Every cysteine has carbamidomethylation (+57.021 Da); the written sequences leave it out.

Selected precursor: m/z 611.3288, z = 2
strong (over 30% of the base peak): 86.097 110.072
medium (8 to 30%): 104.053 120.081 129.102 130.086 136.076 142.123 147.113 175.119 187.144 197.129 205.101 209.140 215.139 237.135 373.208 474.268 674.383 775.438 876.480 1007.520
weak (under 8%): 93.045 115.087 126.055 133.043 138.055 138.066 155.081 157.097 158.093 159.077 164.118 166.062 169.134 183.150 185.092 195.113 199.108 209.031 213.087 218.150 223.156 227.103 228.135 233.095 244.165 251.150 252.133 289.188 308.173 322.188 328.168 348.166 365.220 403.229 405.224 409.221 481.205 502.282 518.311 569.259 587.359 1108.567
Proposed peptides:
1. ITMTTSLANAAK	0.99
PTMs: none; Error: -0.3 ppm; Organism: Trichuris suis; Order not shown by the fragments: S6-L7
Labelled peaks: imm L/I = 86.097, imm M = 104.053, y1-H2O = 129.102, y1-NH3 = 130.086, y1 = 147.113, a2 = 187.144, b2-H2O = 197.129, int(TM-CO) = 205.101, b2 = 215.139, y2 = 218.150, int(TM) = 233.095, y3 = 289.188, b3-H2O = 328.168, int(TSLA) = 373.208, y4 = 403.229, y5 = 474.268, y7 = 674.383, y8 = 775.438, y9 = 876.480, y10 = 1007.520, y11 = 1108.567

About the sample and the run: Taxon: Trichuris suis. The study characterises N-glycans of the porcine whipworm Trichuris suis and tests their recognition by lectins, C-reactive protein and infected pig sera using a natural glycan microarray. The deposited LC-MS/MS run is a proteomic identification of a selected SDS-PAGE gel band from worm material. enzyme=trypsin. The data come from Q Exactive.